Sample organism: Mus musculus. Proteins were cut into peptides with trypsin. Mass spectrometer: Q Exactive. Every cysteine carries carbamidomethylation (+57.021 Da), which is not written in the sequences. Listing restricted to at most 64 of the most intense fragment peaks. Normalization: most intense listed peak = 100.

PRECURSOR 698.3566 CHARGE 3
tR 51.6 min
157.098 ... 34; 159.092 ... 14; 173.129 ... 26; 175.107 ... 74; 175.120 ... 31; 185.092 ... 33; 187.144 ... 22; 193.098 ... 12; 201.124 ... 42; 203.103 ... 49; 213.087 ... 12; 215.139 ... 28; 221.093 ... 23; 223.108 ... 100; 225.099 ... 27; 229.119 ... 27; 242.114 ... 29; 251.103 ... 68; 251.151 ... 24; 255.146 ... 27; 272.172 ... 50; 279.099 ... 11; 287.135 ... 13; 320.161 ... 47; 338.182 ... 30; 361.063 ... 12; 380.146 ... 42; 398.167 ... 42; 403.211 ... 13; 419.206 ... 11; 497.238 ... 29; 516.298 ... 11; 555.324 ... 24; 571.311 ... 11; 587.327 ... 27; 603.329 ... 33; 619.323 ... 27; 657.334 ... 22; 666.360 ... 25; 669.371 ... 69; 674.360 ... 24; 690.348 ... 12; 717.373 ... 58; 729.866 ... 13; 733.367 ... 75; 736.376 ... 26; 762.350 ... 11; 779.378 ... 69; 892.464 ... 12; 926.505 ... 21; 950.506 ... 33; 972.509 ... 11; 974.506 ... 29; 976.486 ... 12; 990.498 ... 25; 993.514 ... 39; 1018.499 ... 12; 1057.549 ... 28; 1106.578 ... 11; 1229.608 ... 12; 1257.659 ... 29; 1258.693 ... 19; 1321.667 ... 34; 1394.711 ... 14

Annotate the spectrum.
y1 at 175.120, y2 at 272.172, y3 at 403.211, y4 at 516.298, y5 at 603.329, y6 at 717.373, y9 at 974.506, y12 at 1321.667, y13++ at 729.866, b2 at 203.103, b9 at 972.509, y2-NH3 at 255.146, y10-CH4SO at 1057.549, y12-CH4SO at 1257.659, b2-H2O at 185.092, b3-H2O at 242.114, a2 at 175.107, int. GYV at 320.161, int. IHS at 338.182

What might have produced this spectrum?
TTGYVIHSLM(+15.99)GSINSIMPR [strong]

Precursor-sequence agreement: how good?
Calculated m/z: 698.3555; error: +1.6 ppm.

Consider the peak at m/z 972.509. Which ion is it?
mz=972.509; ion=b9; description=the first 9 residues (TTGYVIHSL), charge 1+

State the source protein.
Very-long-chain 3-oxoacyl-CoA reductase (Hsd17b12, O70503), residues 269 to 287.